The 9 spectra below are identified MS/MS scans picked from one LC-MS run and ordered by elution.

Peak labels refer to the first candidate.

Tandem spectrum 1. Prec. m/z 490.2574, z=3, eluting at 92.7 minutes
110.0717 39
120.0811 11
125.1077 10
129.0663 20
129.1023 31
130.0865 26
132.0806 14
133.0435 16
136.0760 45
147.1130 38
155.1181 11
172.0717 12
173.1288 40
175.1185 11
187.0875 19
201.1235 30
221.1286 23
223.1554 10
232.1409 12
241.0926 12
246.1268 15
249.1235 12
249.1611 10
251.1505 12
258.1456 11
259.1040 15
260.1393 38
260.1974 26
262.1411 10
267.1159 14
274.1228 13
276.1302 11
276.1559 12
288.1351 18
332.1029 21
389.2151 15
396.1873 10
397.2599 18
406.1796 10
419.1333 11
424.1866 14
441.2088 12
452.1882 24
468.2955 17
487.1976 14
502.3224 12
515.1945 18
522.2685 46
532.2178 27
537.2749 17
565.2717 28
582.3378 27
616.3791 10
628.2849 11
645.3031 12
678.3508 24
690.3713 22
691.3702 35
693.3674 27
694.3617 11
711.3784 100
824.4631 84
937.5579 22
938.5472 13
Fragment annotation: y1 +K at 147.11 | y2 +I at 260.20 | y3 +H at 397.26 | y4 +A at 468.30 | y5 +N at 582.34 | y6 +E at 711.38 | y7 +I at 824.46 | y8 +L at 937.56 | b2 +LS at 201.12 | b3 +G at 258.15 | b5 +NC[Carbamidomethyl] at 532.22 | b6 +L at 645.30 | y1-H2O at 129.10 | y1-NH3 at 130.09 | y6-H2O at 693.37 | y6-NH3 at 694.36 | b5-NH3 at 515.19 | b6-NH3 at 628.28 | a2 at 173.13 | internal GN at 172.07 | internal HI-CO at 223.16 | internal SGN-H2O at 241.09 | internal C[Carbamidomethyl]L-CO at 246.13 | internal HI at 251.15 | internal SGN at 259.10 | internal C[Carbamidomethyl]L at 274.12 | internal GNC[Carbamidomethyl] at 332.10 | internal SGNC[Carbamidomethyl] at 419.13 | internal ENAH at 452.19 | H immonium at 110.07 | C(cam) immonium at 133.04
First choice: LSGNC[Carbamidomethyl]LIENAHIK
Confidence: confident
Mods: carbamidomethylation on C5; Theoretical neutral mass: 1467.7504 Da; Explained intensity: 57%; Order not shown by the fragments: L1-S2, N4-C5

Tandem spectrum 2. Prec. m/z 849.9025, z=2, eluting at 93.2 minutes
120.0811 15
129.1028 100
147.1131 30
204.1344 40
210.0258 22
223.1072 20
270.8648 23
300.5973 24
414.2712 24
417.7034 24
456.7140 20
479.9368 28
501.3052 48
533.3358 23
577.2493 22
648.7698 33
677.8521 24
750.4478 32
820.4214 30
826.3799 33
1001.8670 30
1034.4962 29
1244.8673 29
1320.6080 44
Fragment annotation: y1 +K at 147.11 | y2 +G at 204.13 | y4 +PL at 414.27 | y5 +S at 501.31 | y8 +GFD at 820.42 | y13 at 1320.61 | y1-H2O at 129.10 | a2 at 223.11 | F immonium at 120.08
First choice: SYKGDNDVGFDSPLGK
Confidence: fairly confident
Mods: none; Theoretical neutral mass: 1697.7897 Da; Explained intensity: 47%; Order not shown by the fragments: S1-K3, G4-V8, G9-D11, P13-L14

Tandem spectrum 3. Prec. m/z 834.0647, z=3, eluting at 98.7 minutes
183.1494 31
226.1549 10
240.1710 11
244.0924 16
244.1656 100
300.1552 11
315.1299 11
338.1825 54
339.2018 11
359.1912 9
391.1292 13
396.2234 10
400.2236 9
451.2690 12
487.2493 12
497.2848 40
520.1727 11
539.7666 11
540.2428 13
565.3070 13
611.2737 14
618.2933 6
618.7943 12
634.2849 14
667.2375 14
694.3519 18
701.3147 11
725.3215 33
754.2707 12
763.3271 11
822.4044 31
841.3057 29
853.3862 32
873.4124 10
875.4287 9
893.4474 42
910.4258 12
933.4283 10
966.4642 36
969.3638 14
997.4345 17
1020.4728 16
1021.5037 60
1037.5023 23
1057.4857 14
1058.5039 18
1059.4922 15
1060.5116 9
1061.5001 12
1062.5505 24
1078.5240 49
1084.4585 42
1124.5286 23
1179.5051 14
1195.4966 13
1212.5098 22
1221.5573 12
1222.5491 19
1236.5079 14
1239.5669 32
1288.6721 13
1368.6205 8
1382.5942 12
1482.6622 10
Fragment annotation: y2 +PK at 244.17 | y3 +D at 359.19 | y5 +GA at 487.25 | y6 +M[Oxidation] at 634.28 | y7 +E at 763.33 | y9 +SF at 997.43 | y10 +S at 1084.46 | y11 +Q at 1212.51 | b3 +VTH at 338.18 | b4 +L at 451.27 | b5 +N at 565.31 | b6 +E at 694.35 | b7 +Q at 822.40 | b8 +A at 893.45 | b9 +Q at 1021.50 | b10 +G at 1078.52 | b10²⁺ at 539.77 | b12 +PI at 1288.67 | y2-H2O at 226.15 | y9-CH4SO at 933.43 | y11-NH3 at 1195.50 | b8-H2O at 875.43 | b10-H2O at 1060.51 | b10-NH3 at 1061.50 | internal NE at 244.09 | internal PIQ at 339.20 | internal M[Oxidation]GAD at 391.13 | internal QGPI at 396.22
First choice: VTHLNEQAQGPIQSSFEM[Oxidation]GADPK
Confidence: confident
Mods: oxidation on M18; Theoretical neutral mass: 2499.1700 Da; Explained intensity: 51%; Order not shown by the fragments: V1-H3, P11-I12, S15-F16, G19-A20, P22-K23

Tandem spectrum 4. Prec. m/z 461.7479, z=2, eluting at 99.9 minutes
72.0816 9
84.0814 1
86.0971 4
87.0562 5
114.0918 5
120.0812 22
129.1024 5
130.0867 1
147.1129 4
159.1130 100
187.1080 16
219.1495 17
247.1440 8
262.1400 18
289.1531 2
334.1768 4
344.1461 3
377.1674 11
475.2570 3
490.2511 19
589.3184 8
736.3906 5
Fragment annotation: y1 +K at 147.11 | y2 +D at 262.14 | y3 +D at 377.17 | y4 +L at 490.25 | y5 +V at 589.32 | y6 +F at 736.39 | b2 +SV at 187.11 | b3 +F at 334.18 | y1-H2O at 129.10 | y1-NH3 at 130.09 | a2 at 159.11 | internal VF-CO at 219.15 | internal VF at 247.14 | internal LDD at 344.15 | internal FVLD at 475.26 | V immonium at 72.08 | K-NH3 immonium at 84.08 | L/I immonium at 86.10 | F immonium at 120.08
First choice: SVFVLDDK
Confidence: confident
Mods: none; Theoretical neutral mass: 921.4807 Da; Explained intensity: 95%; Order not shown by the fragments: S1-V2

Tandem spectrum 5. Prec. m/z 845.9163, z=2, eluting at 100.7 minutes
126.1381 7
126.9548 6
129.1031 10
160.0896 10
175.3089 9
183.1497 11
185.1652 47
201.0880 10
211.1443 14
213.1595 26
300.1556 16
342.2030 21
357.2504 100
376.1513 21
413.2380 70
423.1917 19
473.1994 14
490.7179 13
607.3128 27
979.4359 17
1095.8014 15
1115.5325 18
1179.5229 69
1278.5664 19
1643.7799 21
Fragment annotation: y3 +M[Oxidation]EK at 423.19 | y5 +AL at 607.31 | y8 +QDE at 979.44 | y10 +AE at 1179.52 | b2 +LV at 213.16 | b3 +E at 342.20 | b4 +A at 413.24 | y1-H2O at 129.10 | a2 at 185.17 | internal EA at 201.09 | internal VEA at 300.16
First choice: LVEAVAEQDEALM[Oxidation]EK
Confidence: confident
Mods: oxidation on M13; Theoretical neutral mass: 1689.8131 Da; Explained intensity: 54%; Order not shown by the fragments: L1-V2, A6-E7, Q8-E10, A11-L12, M13-K15

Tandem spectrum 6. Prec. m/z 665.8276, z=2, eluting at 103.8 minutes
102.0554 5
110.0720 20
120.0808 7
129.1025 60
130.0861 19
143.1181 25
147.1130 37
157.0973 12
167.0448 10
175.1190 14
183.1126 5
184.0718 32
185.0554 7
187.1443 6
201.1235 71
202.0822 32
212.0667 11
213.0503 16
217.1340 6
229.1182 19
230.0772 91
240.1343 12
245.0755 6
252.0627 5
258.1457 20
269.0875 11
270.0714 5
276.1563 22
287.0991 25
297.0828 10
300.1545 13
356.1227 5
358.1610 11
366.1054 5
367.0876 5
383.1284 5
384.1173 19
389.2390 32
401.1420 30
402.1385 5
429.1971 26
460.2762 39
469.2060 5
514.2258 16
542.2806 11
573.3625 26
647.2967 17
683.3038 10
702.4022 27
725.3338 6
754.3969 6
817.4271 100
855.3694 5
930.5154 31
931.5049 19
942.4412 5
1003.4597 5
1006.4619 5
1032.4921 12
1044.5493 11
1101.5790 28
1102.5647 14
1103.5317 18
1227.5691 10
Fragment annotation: y1 +K at 147.11 | y2 +E at 276.16 | y3 +L at 389.24 | y4 +A at 460.28 | y5 +L at 573.36 | y6 +E at 702.40 | y7 +D at 817.43 | y8 +I at 930.52 | y9 +N at 1044.55 | y10 +G at 1101.58 | b2 +ND at 230.08 | b3 +G at 287.10 | b4 +N at 401.14 | b5 +I at 514.23 | y1-H2O at 129.10 | y1-NH3 at 130.09 | y2-H2O at 258.15 | b2-H2O at 212.07 | b2-NH3 at 213.05 | b3-H2O at 269.09 | b3-NH3 at 270.07 | b4-H2O at 383.13 | b4-NH3 at 384.12 | a2 at 202.08 | internal ID-CO at 201.12 | internal ID at 229.12 | internal DE at 245.08 | internal IDE at 358.16 | internal DELA at 429.20 | E immonium at 102.06
First choice: NDGNIDELALEK
Confidence: confident
Mods: none; Theoretical neutral mass: 1329.6412 Da; Explained intensity: 71%; Order not shown by the fragments: N1-D2

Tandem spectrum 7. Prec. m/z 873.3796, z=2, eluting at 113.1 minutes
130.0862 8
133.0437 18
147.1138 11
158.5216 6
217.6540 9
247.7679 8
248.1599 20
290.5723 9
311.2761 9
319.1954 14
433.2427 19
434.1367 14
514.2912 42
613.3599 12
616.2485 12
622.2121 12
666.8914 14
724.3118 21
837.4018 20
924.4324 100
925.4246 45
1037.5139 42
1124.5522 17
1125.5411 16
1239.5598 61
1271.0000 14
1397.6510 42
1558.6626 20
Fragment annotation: y1 +K at 147.11 | y2 +T at 248.16 | y3 +A at 319.20 | y4 +N at 433.24 | y6 +C[Carbamidomethyl]M at 724.31 | y7 +L at 837.40 | y8 +S at 924.43 | y9 +L at 1037.51 | y10 +S at 1124.55 | y11 +D at 1239.56 | y13 +GT at 1397.65 | b6 at 622.21 | y1-NH3 at 130.09 | internal C[Carbamidomethyl]GTD at 434.14 | C(cam) immonium at 133.04
First choice: TSC[Carbamidomethyl]GTDSLSLC[Carbamidomethyl]MNATK
Confidence: confident
Mods: carbamidomethylation on C3 and carbamidomethylation on C11; Theoretical neutral mass: 1744.7430 Da; Explained intensity: 66%; Order not shown by the fragments: T1-C3, G4-T5, C11-M12

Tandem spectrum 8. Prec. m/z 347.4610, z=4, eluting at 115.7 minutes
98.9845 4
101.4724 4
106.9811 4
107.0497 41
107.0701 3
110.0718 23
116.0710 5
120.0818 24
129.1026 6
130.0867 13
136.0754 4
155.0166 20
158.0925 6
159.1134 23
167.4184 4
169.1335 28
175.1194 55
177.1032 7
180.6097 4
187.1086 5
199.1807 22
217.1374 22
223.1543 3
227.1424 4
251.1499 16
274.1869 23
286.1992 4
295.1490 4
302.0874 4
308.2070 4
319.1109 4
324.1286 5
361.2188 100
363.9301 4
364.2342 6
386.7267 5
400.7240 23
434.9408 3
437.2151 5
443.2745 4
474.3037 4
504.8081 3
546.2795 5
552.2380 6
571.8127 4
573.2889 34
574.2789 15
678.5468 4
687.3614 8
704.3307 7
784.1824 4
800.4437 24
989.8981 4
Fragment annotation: y1 +R at 175.12 | y2 +V at 274.19 | y3 +S at 361.22 | y4 +L at 474.30 | b3 +ILH at 364.23 | b7 at 800.44 | b7²⁺ at 400.72 | y1-NH3 at 158.09 | b9-H2O²⁺ at 504.81 | a2 at 199.18 | internal SV-CO at 159.11 | internal SV at 187.11 | internal LH-CO at 223.15 | internal LH at 251.15 | internal HGE at 324.13 | internal LHGE at 437.22 | H immonium at 110.07
First choice: ILHLHGELLSVR
Confidence: confident
Mods: none; Theoretical neutral mass: 1385.8143 Da; Explained intensity: 52%; Order not shown by the fragments: I1-H3, L4-E7

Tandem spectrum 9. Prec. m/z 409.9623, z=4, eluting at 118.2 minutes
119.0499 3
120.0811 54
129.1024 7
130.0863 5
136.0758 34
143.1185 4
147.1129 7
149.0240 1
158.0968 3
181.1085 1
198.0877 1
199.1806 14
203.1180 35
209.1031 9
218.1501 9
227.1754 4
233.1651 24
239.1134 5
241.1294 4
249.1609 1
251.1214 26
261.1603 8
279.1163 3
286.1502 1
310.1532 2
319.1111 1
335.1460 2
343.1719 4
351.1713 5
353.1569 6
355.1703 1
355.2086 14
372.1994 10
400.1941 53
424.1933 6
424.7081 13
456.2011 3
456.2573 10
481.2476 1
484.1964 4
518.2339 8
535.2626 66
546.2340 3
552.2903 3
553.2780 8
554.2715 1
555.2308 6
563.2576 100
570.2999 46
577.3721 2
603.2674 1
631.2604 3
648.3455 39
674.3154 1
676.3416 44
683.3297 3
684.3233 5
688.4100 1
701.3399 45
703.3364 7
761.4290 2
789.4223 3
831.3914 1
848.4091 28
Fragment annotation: y1 +K at 147.11 | y2 +A at 218.15 | y3 +H at 355.21 | y4 +T at 456.26 | y5 +N at 570.30 | y6 +M at 701.34 | y6²⁺ at 351.17 | y7 +F at 848.41 | y7²⁺ at 424.71 | y8²⁺ +I at 481.25 | b2 +RE at 286.15 | b3 +G at 343.17 | b4 +G at 400.19 | b5 +Y at 563.26 | b6 +L at 676.34 | b7 +I at 789.42 | y1-H2O at 129.10 | y1-NH3 at 130.09 | y5-H2O at 552.29 | y5-NH3 at 553.28 | y6-H2O at 683.33 | b5-NH3 at 546.23 | a4 at 372.20 | a5 at 535.26 | a6 at 648.35 | a7 at 761.43 | internal HA-CO at 181.11 | internal LI-CO at 199.18 | internal HA at 209.10 | internal LI at 227.18 | internal IF-CO at 233.17 | internal TH at 239.11 | internal FM-CO at 251.12 | internal IF at 261.16 | internal FM at 279.12 | internal THA at 310.15 | internal NTH-H2O at 335.15 | internal NTH at 353.16 | internal NTHA at 424.19 | internal MNTH at 484.20 | F immonium at 120.08 | Y immonium at 136.08
First choice: REGGYLIFMNTHAK
Confidence: confident
Mods: none; Theoretical neutral mass: 1635.8191 Da; Explained intensity: 89%; Order not shown by the fragments: R1-E2

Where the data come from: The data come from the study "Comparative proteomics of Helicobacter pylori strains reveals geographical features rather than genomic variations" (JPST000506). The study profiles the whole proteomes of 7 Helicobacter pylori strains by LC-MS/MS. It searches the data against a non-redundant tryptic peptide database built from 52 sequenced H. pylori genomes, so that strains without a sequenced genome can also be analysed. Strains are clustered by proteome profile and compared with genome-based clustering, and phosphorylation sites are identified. Conditions of this sample: organism: Helicobacter pylori. Digestion enzyme: trypsin.